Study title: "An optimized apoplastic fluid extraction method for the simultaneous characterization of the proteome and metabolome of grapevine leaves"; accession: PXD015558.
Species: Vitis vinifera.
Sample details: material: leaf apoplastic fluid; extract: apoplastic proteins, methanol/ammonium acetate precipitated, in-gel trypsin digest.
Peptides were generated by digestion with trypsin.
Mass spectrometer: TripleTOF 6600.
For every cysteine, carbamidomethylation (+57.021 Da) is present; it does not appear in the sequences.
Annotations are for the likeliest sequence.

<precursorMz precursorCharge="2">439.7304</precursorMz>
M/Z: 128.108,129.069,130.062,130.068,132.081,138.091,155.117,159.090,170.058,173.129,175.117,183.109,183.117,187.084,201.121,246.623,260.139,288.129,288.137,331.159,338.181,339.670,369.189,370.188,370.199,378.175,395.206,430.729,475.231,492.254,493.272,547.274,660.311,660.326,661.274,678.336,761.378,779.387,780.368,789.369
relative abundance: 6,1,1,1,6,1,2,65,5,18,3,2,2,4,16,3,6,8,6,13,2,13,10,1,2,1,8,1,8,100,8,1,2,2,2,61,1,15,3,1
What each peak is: 175.117 y1, 338.181 y2, 395.206 y3, 492.254 y4, 246.623 y4++, 678.336 y5, 339.670 y5++, 779.387 y6, 201.121 b2, 378.175 y3-NH3, 475.231 y4-NH3, 331.159 y5-NH3++, 761.378 y6-H2O, 183.109 b2-H2O, 369.189 b3-H2O, 173.129 a2, 430.729 p-H2O++, 260.139 internal TW-CO, 288.137 internal TW, 159.090 immonium W, 370.188 b3-H2O iso1, 370.199 b3-H2O iso1
Best hit: VTWPGYR
P(correct): 0.99
Calculated mass: 877.4446 Da; Mass error: +1.8 ppm; Matched intensity: 86%; Bonds covered: 6 of 6; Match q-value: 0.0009; Residues the ladder does not order: none